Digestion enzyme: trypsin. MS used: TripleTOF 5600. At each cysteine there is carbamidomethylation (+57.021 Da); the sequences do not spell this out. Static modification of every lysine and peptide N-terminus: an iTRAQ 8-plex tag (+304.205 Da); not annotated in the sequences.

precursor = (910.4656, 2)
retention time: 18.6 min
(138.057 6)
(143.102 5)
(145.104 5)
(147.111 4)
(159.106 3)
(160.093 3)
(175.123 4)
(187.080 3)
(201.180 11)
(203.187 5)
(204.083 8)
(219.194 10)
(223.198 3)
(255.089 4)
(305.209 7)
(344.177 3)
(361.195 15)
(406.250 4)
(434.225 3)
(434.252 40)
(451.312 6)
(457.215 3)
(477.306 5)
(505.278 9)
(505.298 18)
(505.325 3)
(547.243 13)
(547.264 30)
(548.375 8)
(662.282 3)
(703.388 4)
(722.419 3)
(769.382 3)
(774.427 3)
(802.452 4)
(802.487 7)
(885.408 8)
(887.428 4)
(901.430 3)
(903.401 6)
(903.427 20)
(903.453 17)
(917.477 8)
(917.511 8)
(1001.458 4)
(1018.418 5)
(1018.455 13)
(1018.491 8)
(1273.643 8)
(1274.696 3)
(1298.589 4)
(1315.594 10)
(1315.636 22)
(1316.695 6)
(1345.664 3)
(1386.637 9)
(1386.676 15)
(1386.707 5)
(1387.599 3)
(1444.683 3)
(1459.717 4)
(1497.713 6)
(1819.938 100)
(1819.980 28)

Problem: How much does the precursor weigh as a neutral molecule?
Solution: 1818.917 Da = 2 × (m/z − 1.00728).

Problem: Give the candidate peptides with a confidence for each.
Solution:
1. EAPTVN(deam)QIDGEWR	high

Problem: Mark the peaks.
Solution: 305.209 = intact tag | 344.177 = y2-17 | 361.195 = y2 | 406.250 = a1 | 434.252 = b1 | 477.306 = a2 | 505.298 = b2 | 547.264 = y4 | 662.282 = y5 | 703.388 = b4 | 802.452 = b5 | 885.408 = y7-18 | 903.427 = y7 | 917.477 = b6 | 1018.455 = y8 | 1273.643 = b9 | 1298.589 = y11-17 | 1315.636 = y11 | 1386.676 = y12 | 1459.717 = b11

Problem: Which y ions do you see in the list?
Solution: y2, y4, y5, y7, y8, y11 and y12.

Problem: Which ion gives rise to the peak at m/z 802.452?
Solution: Ion b5 is the peak at m/z 802.452: the first 5 residues (EAPTV), charge 1+.

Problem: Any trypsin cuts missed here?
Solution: Count: 0.

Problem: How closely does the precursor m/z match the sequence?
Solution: Computed m/z 910.4600, giving +6.1 ppm error.